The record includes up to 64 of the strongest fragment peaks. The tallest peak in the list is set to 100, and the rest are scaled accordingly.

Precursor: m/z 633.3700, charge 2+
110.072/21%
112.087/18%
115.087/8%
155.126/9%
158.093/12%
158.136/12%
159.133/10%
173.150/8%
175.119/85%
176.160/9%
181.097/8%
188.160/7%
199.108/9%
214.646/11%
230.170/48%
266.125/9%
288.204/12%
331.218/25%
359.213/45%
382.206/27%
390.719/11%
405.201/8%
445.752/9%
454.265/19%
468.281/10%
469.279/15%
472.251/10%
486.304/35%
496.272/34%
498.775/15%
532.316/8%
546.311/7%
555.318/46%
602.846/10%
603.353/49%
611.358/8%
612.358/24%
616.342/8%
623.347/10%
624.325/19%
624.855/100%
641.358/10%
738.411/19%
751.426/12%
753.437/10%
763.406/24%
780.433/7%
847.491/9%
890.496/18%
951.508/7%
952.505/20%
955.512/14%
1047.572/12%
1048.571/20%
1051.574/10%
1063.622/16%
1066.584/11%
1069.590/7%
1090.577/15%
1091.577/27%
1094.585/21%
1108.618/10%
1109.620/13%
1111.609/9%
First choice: [TMT6plex]-EHQRPTLR - 99%
Modifications: a TMT 6/10/11-plex tag on the N-terminus
Chemical formula: C51[13C]4H93N18[15N]O15
Calculated monoisotopic mass: 1264.7203 Da
Intensity explained: 54%
Backbone bonds with an ion: 6 of 7
Protein: Calsequestrin-2 (Casq2, O09161)
Location: 243-250
Protein's organism: Mus musculus
Measured neutral mass: 1264.725 Da
Stretches of unproven order: P5-T6
Labelled peaks:
m/z 110.07: H immonium
m/z 112.09: R-NH3 immonium
m/z 158.09: y1-NH3
m/z 175.12: y1
m/z 181.10: int PT-H2O
m/z 199.11: int PT
m/z 230.17: intact tag
m/z 266.13: int HQ
m/z 288.20: y2
m/z 331.22: a1
m/z 359.21: b1
m/z 382.21: b4-NH3++
m/z 390.72: b4++
m/z 445.75: y7-NH3++
m/z 454.27: y7++
m/z 468.28: a2
m/z 469.28: y4-NH3
m/z 486.30: y4
m/z 496.27: b2
m/z 546.31: b7++
m/z 624.33: b3
m/z 624.86: precursor-NH3++
m/z 753.44: y6-NH3
m/z 763.41: b4-NH3
m/z 780.43: b4
m/z 890.50: y7-NH3

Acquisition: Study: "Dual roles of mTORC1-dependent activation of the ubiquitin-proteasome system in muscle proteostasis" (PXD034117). The specimen is from Mus musculus. Recorded for this sample: material: skeletal muscle. Digestion of the proteins employed trypsin. The instrument in this experiment was Q Exactive HF.